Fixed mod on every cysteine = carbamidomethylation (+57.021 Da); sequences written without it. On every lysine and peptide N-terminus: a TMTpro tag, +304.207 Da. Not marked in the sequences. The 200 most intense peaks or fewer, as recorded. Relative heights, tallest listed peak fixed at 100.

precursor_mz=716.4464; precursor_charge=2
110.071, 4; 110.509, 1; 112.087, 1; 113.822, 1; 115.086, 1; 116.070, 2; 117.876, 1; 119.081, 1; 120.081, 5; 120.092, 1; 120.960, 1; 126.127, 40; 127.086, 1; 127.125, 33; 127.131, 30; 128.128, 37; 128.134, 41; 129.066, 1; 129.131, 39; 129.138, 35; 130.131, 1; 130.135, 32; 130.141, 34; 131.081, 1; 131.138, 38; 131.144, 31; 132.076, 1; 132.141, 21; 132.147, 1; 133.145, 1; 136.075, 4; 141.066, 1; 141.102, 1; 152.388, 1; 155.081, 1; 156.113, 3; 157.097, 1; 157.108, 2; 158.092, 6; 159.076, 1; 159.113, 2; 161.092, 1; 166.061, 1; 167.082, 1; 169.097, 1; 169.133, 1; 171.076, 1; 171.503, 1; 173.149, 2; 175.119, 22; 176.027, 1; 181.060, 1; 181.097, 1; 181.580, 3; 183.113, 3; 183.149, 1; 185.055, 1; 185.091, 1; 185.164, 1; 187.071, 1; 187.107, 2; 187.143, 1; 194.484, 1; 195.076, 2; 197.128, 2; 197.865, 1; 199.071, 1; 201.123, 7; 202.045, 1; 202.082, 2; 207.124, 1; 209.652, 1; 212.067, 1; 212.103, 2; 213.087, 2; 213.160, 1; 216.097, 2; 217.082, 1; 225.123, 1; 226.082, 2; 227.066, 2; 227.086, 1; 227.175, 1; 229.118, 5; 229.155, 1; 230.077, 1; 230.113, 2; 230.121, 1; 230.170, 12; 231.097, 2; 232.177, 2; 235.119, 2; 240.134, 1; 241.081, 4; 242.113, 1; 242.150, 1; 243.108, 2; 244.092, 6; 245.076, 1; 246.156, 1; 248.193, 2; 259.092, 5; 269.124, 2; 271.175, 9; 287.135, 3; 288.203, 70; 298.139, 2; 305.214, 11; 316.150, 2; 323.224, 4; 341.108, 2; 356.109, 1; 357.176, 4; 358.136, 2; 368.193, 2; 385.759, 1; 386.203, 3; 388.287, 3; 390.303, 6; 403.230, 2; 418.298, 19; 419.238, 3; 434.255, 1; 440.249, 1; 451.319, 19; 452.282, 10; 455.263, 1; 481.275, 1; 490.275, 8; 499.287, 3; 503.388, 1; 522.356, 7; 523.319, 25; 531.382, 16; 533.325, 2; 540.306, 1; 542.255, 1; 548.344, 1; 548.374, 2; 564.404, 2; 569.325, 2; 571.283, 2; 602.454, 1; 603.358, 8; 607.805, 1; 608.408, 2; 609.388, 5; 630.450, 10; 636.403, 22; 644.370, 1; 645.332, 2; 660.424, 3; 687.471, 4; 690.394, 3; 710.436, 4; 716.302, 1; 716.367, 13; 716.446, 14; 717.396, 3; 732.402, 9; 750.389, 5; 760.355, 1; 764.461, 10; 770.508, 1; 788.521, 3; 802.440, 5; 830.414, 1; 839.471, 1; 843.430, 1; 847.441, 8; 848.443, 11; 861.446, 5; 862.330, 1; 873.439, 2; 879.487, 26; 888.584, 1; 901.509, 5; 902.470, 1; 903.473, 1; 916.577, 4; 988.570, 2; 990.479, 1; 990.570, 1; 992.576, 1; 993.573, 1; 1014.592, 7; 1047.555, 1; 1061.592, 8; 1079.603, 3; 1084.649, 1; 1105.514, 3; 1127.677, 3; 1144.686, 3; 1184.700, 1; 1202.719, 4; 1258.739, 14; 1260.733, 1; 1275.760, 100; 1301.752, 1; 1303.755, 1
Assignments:
112.09  imm(R-NH3)
126.13  reporter ion
127.13  reporter ion
127.13  reporter ion
128.13  reporter ion
128.13  reporter ion
129.13  reporter ion
129.14  reporter ion
130.13  reporter ion
130.14  reporter ion
130.14  reporter ion
131.14  reporter ion
131.14  reporter ion
132.14  reporter ion
132.15  reporter ion
133.15  reporter ion
157.11  y1-H2O+
158.09  y1-NH3+
175.12  y1+
269.12  internal GTQ-H2O
271.18  y2-NH3+
287.14  internal GTQ
288.20  y2+
305.21  whole tag
357.18  internal QID
386.20  y3-NH3+
390.30  a1+
403.23  y3+
418.30  b1+
499.29  y4-NH3+
503.39  a2+
531.38  b2+
602.45  a3+
630.45  b3+
644.37  y5+
687.47  b4+
716.45  parent++
770.51  b5-H2O+
788.52  b5+
802.44  y7+
888.58  a6+
901.51  y8+
916.58  b6+
1014.59  y9+
1144.69  b8+
Possible sequences:
* LLVGTQIDLR (confidence 0.99)
PTMs: only the fixed ones
Calculated monoisotopic mass: 1430.8782 Da
Mass error: +0.1 ppm
Explained intensity: 54%
Source protein: Cell division control protein 42 homolog (Cdc42, P60766)
Taxon: Mus musculus
Measured neutral mass: 1430.878 Da

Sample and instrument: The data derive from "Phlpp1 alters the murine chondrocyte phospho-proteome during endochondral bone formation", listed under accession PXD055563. Organism of origin: Mus musculus. Sample conditions: material: chondrocytes; extract: total protein (unenriched); fraction: 04. The digest was prepared with trypsin. Acquisition was done on Orbitrap Fusion Lumos.